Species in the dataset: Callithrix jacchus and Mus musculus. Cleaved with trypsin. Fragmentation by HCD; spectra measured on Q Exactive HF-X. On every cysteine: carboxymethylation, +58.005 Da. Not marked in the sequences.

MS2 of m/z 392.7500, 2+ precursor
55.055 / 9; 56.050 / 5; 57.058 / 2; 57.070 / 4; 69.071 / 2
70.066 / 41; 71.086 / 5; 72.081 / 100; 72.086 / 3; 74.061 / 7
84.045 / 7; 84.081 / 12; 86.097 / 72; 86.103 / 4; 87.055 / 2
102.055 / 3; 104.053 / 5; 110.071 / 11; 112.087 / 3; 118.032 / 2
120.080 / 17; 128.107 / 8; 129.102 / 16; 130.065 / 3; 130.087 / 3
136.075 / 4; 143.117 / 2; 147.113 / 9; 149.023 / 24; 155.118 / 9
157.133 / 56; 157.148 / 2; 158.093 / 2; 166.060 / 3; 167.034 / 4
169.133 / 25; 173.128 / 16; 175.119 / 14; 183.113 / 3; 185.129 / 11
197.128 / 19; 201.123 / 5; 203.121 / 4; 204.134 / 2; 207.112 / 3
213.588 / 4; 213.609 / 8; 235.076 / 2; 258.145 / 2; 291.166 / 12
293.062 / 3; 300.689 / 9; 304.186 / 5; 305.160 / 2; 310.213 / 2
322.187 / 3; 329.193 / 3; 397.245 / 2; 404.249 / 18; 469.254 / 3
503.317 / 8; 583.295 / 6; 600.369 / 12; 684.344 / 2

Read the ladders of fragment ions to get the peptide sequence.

The precursor has m/z 392.7500 and charge 2+, which gives a neutral mass of 783.485 Da.

From the C-terminus, the y series, with water plus one proton (19.018) as its origin:
y1 147.113: +128.095 = K
y2 204.134: +57.021 = G
y3 291.166: +87.032 = S
y4 404.249: +113.083 = L/I
y5 503.317: +99.068 = V
y6 600.369: +97.052 = P
Between the last y ion and the whole peptide (MH+): 184.12 = a gap consistent with A + L/I

These steps get as far as {184.12}PVLSGK, leaving the gaps open. Leu and Ile weigh the same, so both are written L.

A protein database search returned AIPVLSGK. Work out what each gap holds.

184.12 Da is AI, whose residues add up to 184.121.
The peptide's calculated mass is 783.485 Da.

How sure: 0.99
Explained peaks:
immonium V	72.081
immonium L/I	86.097
a2	157.133
immonium P	70.066
internal-PV-CO	169.133
internal-PV	197.128
y4	404.249
internal-LS-CO	173.128
y1-H2O	129.102
y6	600.369
immonium K-NH3	84.081
y3	291.166
b2	185.129
y6^2	300.689
y1	147.113
y5	503.317
internal-LS	201.123
internal-LS-H2O	183.113
y1-NH3	130.087
y2	204.134
internal-PVLS	397.245
internal-IPV	310.213
internal-LSG	258.145